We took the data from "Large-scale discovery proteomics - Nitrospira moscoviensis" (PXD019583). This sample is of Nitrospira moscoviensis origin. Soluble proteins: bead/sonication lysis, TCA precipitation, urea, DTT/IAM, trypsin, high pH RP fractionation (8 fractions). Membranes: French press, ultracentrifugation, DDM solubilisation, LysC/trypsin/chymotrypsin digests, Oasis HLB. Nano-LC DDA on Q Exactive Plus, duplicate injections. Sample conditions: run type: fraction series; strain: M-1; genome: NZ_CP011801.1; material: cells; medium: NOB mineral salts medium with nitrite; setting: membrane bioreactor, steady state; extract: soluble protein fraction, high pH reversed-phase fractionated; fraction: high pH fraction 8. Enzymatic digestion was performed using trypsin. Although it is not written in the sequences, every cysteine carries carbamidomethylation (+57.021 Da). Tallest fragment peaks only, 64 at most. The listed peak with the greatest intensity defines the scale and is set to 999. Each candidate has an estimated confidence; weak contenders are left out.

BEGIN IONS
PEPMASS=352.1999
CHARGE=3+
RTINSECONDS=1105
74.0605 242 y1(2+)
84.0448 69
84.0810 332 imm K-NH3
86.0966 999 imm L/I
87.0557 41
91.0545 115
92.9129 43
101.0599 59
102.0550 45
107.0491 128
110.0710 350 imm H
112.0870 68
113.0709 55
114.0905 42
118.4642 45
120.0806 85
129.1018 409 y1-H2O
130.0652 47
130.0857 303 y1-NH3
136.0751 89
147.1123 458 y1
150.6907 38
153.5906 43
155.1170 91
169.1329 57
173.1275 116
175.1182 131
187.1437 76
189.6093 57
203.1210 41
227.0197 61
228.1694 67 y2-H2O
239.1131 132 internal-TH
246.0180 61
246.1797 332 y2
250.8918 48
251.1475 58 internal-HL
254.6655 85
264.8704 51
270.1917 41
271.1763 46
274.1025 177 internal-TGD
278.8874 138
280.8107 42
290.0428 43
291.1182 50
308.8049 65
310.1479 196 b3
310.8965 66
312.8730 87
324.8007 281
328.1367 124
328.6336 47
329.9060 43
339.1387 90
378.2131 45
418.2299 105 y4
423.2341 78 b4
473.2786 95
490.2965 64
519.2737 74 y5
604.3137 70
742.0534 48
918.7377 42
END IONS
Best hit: ATHLLTGDVK [confident, 99%]
Modifications: none; Elemental formula: C46H79N13O15; Monoisotopic mass: 1053.5819 Da; Error: -3.8 ppm; Intensity explained: 56%; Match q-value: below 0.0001; Source protein: Putative PIN domain protein (NITMOv2_3141, A0A0K2GF04); Observed mass: 1053.578 Da; Residues the ladder does not order: A1-H3, G7-D8